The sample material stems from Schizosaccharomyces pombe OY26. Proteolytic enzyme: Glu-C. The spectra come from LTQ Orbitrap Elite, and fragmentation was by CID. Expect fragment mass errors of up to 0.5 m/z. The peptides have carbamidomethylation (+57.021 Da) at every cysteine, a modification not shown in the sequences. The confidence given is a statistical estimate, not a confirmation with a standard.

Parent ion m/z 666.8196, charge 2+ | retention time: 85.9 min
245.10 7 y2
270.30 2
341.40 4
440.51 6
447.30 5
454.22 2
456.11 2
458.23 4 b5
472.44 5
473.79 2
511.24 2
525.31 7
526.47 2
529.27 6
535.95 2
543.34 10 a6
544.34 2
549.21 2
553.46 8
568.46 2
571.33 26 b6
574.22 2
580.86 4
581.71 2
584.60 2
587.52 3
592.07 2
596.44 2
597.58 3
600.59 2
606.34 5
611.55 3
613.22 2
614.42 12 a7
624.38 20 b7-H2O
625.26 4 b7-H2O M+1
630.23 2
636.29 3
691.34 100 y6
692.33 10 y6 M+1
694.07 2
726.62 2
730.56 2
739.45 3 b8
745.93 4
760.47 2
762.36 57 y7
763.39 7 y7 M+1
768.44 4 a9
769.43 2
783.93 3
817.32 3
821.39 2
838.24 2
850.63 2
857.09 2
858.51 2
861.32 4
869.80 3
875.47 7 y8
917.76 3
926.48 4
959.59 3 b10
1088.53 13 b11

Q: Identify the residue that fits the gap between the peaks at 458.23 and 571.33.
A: A residue mass of 113.08, that of leucine or isoleucine (L/I), matches the observed gap of 113.10.

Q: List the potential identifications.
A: VSDGVIAPGYEPE (very high)